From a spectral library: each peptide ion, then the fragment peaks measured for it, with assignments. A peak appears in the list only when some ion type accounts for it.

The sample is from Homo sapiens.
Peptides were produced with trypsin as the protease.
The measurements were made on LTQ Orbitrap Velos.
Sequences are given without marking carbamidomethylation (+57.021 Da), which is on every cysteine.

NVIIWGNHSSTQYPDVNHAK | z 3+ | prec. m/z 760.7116
159.091 <40> = imm W
185.091 <23> = int(PD-CO)
186.124 <999> = a2
200.139 <57> = y2-H2O
209.103 <58> = int(HA)
213.086 <63> = int(PD)
214.119 <640> = b2
224.114 <36> = int(NH-CO)
252.108 <105> = int(NH)
323.144 <30> = int(NHA)
327.202 <302> = b3
355.207 <164> = y3
358.149 <31> = int(WGN)
396.160 <38> = int(GNHS)
426.199 <50> = int(PDVN)
452.222 <33> = y4-NH3
469.256 <82> = y4
563.258 <50> = int(PDVNH)
568.315 <132> = y5
634.290 <132> = int(PDVNHA)
742.352 <46> = y13++
763.379 <116> = y7-NH3
780.398 <339> = y7
943.460 <121> = y8
1172.565 <49> = y10
1346.641 <124> = y12
Certainty: 0.99